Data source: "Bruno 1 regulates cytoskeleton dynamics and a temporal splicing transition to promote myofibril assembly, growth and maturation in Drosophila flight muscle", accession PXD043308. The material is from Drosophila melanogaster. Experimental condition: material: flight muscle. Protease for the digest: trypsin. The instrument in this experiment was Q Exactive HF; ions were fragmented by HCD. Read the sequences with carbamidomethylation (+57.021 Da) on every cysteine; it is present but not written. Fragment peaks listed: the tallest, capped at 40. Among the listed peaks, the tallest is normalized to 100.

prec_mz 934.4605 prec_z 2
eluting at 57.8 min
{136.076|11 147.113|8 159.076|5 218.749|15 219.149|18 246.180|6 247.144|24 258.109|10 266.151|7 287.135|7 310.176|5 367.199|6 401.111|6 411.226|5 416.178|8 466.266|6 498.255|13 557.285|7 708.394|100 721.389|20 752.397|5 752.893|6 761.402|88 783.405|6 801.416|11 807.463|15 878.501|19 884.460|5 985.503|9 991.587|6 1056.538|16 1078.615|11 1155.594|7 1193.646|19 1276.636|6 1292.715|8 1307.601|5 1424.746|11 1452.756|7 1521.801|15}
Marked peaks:
ion	m/z
y1	147.113
y2	310.176
y3	411.226
y4	498.255
y6	708.394
y7	807.463
y8	878.501
y9	991.587
y10	1078.615
y11	1193.646
y12	1292.715
y13	1452.756
b2	159.076
b3	287.135
b4	416.178
internal QE	258.109
imm(Y)	136.076
Matches: {"SAQECVDSLAVPLSTYK": "almost certain"}
Modified residues: only the fixed ones
Calculated mass: 1866.9033 Da
Error: +1.7 ppm
Explained intensity: 46%
Protein's organism: Drosophila melanogaster
Measured neutral mass: 1866.906 Da
Stretches of unproven order: S1-A2, P12-L13
Likely interfering peptide: VFVPPATVATYPNTYVK/2 at m/z 934.01, with y2 246.180, b2 247.144, y6 721.389, y8 985.503, y9 1056.538, y13 1424.746, y14 1521.801